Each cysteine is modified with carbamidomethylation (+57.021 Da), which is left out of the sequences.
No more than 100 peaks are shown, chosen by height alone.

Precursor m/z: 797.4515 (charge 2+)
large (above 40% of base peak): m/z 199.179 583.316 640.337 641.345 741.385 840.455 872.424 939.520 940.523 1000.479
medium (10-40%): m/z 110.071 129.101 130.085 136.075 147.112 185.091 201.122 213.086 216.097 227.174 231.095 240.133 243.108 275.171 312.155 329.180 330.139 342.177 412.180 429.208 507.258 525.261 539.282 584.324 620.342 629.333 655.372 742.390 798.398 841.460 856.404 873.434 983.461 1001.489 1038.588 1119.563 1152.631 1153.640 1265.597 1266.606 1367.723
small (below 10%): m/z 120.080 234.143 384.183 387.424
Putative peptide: LLSGANVVVTGPPNAGK
Estimated confidence: confident
Mods: none | Calculated mass: 1592.8886 Da | Matched intensity: 66% | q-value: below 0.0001 | Taxon: Mus musculus
Assignments: 129.101 y1-H2O, 130.085 y1-NH3, 147.112 y1, 199.179 a2, 201.122 int LS, 216.097 int SGA, 227.174 b2, 243.108 int GAN, 275.171 y3, 329.180 int LSGA, 330.139 int SGAN, 342.177 int GANV, 539.282 b6-NH3, 583.316 y6, 584.324 y6 isotope, 640.337 y7, 641.345 y7 isotope, 655.372 b7, 741.385 y8, 742.390 y8 isotope, 840.455 y9, 841.460 y9 isotope, 939.520 y10, 940.523 y10 isotope, 1038.588 y11, 1152.631 y12, 1153.640 y12 isotope, 1367.723 y15

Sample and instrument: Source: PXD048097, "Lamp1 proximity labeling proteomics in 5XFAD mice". The sample under study is from Mus musculus. Cleavage enzyme: trypsin. MS2 spectra: HCD, acquired on Q Exactive.